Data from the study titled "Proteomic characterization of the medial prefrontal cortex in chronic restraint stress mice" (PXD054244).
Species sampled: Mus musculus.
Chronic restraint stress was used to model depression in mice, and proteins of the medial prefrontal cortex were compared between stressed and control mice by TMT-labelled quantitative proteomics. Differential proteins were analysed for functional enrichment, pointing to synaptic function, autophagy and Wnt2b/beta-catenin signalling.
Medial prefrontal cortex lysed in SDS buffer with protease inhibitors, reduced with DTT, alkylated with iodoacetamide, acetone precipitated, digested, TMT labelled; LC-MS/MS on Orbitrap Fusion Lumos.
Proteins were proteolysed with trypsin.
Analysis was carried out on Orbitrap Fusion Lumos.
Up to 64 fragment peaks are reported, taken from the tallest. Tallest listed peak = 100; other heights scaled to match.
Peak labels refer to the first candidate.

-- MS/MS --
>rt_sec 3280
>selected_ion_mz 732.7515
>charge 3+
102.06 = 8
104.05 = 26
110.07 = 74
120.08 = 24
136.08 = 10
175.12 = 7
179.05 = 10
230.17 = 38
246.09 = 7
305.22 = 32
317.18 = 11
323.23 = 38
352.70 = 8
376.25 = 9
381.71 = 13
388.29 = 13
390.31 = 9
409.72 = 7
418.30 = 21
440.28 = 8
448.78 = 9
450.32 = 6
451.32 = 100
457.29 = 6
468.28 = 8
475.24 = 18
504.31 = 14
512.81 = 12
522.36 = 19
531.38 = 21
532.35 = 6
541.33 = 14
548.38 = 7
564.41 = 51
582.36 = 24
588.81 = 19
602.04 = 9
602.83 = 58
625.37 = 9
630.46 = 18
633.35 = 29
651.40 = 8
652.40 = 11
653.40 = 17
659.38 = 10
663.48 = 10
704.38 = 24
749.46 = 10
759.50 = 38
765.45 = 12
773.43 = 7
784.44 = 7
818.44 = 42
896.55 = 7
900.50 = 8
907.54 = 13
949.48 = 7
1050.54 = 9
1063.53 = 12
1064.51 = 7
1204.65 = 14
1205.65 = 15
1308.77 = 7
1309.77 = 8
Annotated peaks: Imm-E (102.06); Imm-M (104.05); intact tag (305.22); b1 (376.25); y1 (451.32); b2 (504.31); y2 (564.41); b3 (633.35); y3 (663.48); b4 (704.38); y11-18(2+) (773.43); b5 (818.44); y5 (907.54); b6 (949.48); b7 (1063.53)
Suggested sequence: [TMTpro]-AQEANMNLLDEVLK[TMTpro] (90%)
Modified residues: a TMTpro tag on the N-terminus and a TMTpro tag on K14 | Molecular formula: C83[13C]14H164N20[15N]4O30S | Precursor error: +9.5 ppm | Intensity explained: 34% | Cleavages seen: 11 of 13 | Protein match: Alpha-aminoadipic semialdehyde synthase, mitochondrial (Aass, Q99K67) | Residues: 115-128 | Organism: Mus musculus | Measured neutral mass: 2195.233 Da